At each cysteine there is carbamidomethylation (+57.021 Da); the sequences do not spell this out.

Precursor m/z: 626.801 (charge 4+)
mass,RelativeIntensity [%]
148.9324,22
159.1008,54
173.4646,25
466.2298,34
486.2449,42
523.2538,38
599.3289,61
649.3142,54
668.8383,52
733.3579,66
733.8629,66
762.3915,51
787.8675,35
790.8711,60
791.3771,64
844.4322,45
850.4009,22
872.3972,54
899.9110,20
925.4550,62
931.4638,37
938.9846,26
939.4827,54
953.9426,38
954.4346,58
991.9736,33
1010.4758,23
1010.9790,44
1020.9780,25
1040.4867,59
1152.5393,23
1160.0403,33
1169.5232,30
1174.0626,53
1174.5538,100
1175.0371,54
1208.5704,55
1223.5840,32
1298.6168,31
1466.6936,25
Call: IGDYGLAHSNYKEDYYLTPER
Posterior probability: 0.99
Calculated mass: 2503.1656 Da
Matched intensity: 67%
Bond coverage: 13 of 20
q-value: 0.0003
Protein match: Serine/threonine-protein kinase LMTK3 (Lmtk3, Q5XJV6)
Protein positions: 282-302
Taxon: Mus musculus
Ions assigned:
| m/z | ion |
|---|---|
| 159.1008 | z1 |
| 486.2449 | z4 |
| 599.3289 | z5 |
| 762.3915 | z6 |
| 925.4550 | z7 |
| 1040.4867 | z8 |
| 1169.5232 | z9 |
| 649.3142 | z10^2 |
| 787.8675 | z12^2 |
| 899.9110 | z14^2 |
| 991.9736 | z16^2 |
| 466.2298 | c4 |
| 523.2538 | c5 |
| 844.4322 | c8 |
| 931.4638 | c9 |
| 1208.5704 | c11 |
| 668.8383 | c12^2 |
| 733.3579 | c13^2 |
| 790.8711 | c14^2 |
| 872.3972 | c15^2 |
| 953.9426 | c16^2 |
| 1010.4758 | c17^2 |
| 733.8629 | c13^2+i |
| 791.3771 | c14^2+i |
| 1010.9790 | c17^2+i |

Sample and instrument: Material from Mus musculus was analysed. Conditions of this sample: run type: fraction series; strain: C57BL/6; material: cerebellum; extract: synaptosome fraction; treatment: DSSO cross-linking; fraction: SCX fraction 19. Cleaved with trypsin. The peptide ions were fragmented by ETD; the mass spectrometer was LTQ Orbitrap Elite.